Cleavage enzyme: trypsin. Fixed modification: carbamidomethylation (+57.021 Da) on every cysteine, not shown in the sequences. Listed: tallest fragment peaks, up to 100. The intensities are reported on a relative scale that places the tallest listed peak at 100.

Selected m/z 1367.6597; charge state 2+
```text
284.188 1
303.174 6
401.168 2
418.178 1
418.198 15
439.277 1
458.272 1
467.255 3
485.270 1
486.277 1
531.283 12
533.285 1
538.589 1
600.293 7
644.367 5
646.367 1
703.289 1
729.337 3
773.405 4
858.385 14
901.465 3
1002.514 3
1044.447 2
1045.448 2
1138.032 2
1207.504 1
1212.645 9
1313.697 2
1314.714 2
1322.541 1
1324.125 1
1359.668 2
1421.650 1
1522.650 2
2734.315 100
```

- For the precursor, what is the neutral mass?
  2733.305 Da, calculated as (m/z − 1.00728) × 2.

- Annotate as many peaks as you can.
  m/z 303.174: y3
m/z 401.168: y4-NH3
m/z 418.198: y4
m/z 467.255: b5-H2O
m/z 485.270: b5
m/z 531.283: y5
m/z 600.293: b6
m/z 644.367: y6
m/z 729.337: b7
m/z 773.405: y7
m/z 858.385: b8
m/z 901.465: y8
m/z 1002.514: y9
m/z 1044.447: b10
m/z 1207.504: b11
m/z 1212.645: y11
m/z 1313.697: y12
m/z 1322.541: b12
m/z 1522.650: b14

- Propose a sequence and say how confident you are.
  AVNSLDEEGEYDVTPITQEIIDGRA - 99%

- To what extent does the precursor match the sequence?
  Compared with the calculated m/z (1367.6563), the error amounts to +2.5 ppm.